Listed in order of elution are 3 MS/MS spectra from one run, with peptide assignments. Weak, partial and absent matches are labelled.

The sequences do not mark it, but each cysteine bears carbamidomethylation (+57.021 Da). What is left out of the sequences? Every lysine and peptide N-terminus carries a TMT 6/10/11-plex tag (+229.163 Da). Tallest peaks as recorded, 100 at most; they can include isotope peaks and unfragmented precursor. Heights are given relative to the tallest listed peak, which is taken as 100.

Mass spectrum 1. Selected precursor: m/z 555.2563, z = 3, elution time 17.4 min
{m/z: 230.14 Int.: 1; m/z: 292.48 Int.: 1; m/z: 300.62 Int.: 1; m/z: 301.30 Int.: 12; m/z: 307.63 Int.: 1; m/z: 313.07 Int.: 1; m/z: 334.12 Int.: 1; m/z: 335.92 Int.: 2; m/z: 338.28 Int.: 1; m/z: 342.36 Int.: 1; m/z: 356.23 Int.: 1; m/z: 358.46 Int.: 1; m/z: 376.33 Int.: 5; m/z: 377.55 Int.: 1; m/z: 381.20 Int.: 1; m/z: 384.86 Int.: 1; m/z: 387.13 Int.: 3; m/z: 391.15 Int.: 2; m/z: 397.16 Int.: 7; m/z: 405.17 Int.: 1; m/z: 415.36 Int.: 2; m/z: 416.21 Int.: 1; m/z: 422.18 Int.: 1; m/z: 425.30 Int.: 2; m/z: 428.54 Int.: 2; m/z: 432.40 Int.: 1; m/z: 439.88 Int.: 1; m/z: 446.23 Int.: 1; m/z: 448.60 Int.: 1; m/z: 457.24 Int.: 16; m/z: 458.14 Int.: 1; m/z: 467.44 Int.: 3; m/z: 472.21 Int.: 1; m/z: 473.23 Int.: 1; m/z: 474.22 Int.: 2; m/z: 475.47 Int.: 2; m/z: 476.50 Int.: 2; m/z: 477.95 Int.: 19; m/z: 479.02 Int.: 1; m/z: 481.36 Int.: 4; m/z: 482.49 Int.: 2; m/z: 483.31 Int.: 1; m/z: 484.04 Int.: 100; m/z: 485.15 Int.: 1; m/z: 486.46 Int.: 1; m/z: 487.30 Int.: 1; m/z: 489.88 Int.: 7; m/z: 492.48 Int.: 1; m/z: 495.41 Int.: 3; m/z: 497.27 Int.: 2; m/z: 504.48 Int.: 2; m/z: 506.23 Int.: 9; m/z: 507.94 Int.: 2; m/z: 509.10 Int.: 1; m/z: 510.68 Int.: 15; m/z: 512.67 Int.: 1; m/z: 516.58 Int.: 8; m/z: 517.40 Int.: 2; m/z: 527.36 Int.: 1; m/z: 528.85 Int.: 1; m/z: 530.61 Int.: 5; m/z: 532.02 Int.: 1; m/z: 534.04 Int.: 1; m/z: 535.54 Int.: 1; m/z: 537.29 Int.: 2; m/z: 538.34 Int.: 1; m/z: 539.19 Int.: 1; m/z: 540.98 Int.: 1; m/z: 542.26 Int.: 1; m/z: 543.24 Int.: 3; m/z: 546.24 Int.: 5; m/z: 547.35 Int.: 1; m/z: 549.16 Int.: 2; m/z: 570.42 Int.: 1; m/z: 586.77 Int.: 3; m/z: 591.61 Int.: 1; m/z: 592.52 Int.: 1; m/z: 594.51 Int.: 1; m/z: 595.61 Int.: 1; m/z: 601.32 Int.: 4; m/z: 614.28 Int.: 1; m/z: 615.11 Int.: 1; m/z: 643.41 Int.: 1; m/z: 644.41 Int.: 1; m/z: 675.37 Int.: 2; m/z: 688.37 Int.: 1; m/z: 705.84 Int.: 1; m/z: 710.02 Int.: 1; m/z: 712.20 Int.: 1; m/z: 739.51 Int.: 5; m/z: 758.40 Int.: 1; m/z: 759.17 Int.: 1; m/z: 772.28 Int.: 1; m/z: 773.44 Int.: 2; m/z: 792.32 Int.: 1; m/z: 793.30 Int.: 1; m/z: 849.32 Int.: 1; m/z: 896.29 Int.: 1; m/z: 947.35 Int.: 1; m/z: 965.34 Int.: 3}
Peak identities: 301.30 is y3++, 376.33 is y1, 601.32 is y3, 965.34 is b7-H3PO4
Top hit: MSS[Phospho]PPSS[Phospho]PQK
Match probability: 0.45
Other possibilities: MS[Phospho]SPPSS[Phospho]PQK (prob. 0.20); MSSPPS[Phospho]S[Phospho]PQK (prob. 0.10); MSS[Phospho]PPS[Phospho]SPQK (prob. 0.05)
The peaks do not settle the modification site.

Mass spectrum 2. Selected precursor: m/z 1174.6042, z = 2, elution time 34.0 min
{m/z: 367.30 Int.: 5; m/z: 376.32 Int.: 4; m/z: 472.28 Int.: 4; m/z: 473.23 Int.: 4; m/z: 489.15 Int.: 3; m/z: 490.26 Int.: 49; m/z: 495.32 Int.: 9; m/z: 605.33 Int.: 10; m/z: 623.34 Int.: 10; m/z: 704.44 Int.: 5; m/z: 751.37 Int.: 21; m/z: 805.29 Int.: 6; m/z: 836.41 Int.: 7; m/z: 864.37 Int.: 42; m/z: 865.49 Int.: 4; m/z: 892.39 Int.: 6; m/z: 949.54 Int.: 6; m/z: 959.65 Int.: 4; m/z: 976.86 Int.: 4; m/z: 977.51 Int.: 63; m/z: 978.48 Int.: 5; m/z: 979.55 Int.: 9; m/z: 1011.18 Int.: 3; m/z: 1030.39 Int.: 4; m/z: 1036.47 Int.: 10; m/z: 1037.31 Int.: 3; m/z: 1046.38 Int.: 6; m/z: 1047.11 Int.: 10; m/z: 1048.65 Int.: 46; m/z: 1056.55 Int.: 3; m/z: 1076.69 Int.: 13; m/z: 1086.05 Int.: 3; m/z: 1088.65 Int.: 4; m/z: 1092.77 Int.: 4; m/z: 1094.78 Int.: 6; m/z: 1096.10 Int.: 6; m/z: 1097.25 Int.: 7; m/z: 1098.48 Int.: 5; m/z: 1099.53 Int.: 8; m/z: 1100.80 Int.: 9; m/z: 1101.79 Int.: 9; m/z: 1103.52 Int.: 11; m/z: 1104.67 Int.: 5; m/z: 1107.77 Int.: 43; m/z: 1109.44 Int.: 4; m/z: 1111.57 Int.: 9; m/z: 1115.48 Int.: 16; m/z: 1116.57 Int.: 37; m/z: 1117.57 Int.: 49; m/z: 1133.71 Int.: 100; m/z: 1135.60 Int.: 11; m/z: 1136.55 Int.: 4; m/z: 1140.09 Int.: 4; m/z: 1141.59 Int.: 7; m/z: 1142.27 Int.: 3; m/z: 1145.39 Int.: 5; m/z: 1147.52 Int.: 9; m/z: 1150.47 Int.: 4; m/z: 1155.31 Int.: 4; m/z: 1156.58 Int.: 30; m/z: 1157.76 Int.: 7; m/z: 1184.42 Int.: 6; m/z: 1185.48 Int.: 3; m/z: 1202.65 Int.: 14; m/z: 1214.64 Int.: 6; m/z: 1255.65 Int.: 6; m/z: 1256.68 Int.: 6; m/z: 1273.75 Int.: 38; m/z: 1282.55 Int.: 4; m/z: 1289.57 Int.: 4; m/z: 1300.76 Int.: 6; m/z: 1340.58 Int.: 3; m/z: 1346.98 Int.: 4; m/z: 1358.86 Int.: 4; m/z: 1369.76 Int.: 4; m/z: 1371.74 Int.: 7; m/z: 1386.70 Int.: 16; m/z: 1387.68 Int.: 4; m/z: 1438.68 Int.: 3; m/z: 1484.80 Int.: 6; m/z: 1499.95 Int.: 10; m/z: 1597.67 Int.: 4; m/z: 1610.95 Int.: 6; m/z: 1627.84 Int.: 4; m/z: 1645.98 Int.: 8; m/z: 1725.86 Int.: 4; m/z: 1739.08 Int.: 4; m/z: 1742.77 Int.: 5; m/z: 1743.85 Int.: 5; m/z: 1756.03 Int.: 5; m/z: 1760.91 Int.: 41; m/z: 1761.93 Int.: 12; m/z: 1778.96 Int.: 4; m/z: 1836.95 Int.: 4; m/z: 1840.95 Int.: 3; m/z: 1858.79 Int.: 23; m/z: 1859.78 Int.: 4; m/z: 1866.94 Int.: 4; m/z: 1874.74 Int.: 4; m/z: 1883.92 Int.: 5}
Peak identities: 367.30 is b1, 376.32 is y1, 472.28 is y2-H2O, 473.23 is y2-NH3, 490.26 is y2, 495.32 is b2, 605.33 is y3 or b3-H2O, 623.34 is b3, 704.44 is y4, 751.37 is b4, 805.29 is y5, 836.41 is a5, 864.37 is b5, 865.49 is b5 13C, 892.39 is y6, 949.54 is a6, 959.65 is b6-H2O, 977.51 is b6, 978.48 is b6 13C, 979.55 is y7, 1036.47 is y8, 1037.31 is y8 13C, 1048.65 is b7, 1115.48 is y9-H2O, 1116.57 is y9-NH3, 1117.57 is b8-H3PO4, 1133.71 is y9, 1202.65 is y10-H3PO4, 1214.64 is b9-H3PO4, 1273.75 is y11-H3PO4, 1282.55 is y10-H2O, 1369.76 is b10, 1371.74 is y11, 1386.70 is y12-H3PO4, 1387.68 is y12-H3PO4 13C, 1438.68 is b11-H2O, 1484.80 is y12, 1597.67 is y13, 1627.84 is y14-H3PO4, 1645.98 is b14-H3PO4, 1743.85 is b14, 1756.03 is y15-H3PO4, 1760.91 is b15-H3PO4, 1761.93 is b15-H3PO4 13C, 1840.95 is b15-H2O, 1858.79 is b15, 1859.78 is b15 13C, 1883.92 is y16-H3PO4
Top hit: HQQQLLAS[Phospho]PGSSTVDNK
Match probability: 0.98
Other possibilities: nothing close
Precursor error: -0.0 ppm
Cleavages seen: 16 of 16

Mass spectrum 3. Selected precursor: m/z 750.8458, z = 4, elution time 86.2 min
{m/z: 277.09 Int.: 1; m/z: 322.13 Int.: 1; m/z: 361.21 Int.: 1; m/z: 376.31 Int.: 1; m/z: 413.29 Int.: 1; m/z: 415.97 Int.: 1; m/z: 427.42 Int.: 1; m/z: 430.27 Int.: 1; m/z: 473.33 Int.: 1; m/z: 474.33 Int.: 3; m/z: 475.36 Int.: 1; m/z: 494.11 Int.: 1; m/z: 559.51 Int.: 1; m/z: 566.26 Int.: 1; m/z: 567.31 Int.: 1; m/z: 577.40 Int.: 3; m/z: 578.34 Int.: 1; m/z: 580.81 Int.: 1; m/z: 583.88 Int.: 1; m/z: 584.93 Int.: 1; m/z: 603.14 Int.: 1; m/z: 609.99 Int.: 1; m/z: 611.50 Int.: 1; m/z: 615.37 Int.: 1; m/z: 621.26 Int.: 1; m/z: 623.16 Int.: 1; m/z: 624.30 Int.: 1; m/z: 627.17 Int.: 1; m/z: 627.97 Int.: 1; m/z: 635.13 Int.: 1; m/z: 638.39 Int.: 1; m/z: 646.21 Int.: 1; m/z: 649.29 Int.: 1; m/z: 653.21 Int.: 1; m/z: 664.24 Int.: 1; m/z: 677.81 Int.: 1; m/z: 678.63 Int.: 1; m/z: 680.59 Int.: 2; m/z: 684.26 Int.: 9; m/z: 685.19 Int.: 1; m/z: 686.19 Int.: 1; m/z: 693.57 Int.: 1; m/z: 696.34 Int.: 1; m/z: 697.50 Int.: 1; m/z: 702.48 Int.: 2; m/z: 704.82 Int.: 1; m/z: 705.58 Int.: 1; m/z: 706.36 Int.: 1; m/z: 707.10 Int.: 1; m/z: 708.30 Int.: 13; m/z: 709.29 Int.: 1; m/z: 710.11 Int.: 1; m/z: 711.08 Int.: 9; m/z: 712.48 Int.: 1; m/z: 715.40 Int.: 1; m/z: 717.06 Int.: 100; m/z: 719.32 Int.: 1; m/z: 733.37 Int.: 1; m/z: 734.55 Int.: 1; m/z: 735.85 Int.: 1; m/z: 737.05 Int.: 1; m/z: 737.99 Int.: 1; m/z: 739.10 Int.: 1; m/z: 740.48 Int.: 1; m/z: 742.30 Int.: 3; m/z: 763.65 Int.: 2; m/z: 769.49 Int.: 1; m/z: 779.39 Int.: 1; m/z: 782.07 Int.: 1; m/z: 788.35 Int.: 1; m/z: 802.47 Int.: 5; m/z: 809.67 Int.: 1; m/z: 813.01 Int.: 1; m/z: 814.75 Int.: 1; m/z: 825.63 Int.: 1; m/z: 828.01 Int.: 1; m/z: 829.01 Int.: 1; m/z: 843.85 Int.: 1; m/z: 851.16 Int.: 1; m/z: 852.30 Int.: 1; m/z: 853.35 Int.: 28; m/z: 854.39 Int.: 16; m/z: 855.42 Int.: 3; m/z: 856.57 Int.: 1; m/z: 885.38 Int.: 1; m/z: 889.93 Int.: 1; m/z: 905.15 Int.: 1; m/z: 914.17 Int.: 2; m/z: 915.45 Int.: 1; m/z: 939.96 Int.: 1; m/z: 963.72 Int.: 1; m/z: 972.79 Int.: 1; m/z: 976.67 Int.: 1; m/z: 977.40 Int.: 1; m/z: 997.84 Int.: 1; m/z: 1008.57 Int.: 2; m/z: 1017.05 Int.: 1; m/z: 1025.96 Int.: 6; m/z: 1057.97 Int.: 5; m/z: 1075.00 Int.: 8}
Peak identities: 577.40 is b3, 578.34 is b3 13C, 684.26 is y17-H3PO4+++ or y16+++, 711.08 is y17-H2O+++ or y17-NH3+++, 717.06 is y17+++, 853.35 is b5, 854.39 is b5 13C, 914.17 is y14++
Top hit: VTFFEPGS[Phospho]GDENGTSNKEDEFR
Match probability: 0.80
Other possibilities: VTFFEPGSGDENGTS[Phospho]NKEDEFR (prob. 0.05)
The peaks do not settle the modification site.

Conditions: The biological source of the sample is Homo sapiens. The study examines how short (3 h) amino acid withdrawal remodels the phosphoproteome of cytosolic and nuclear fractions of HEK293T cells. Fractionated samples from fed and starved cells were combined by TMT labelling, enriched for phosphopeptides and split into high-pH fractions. Sample details: strain: HEK293T; material: cells; extract: phosphopeptide enrichment (Fe-NTA); fraction: 5. Digestion enzyme: trypsin. Peptides were fragmented with CID and the spectra were recorded on Orbitrap Fusion Lumos. MS2 resolution: low (0.5 m/z tolerance).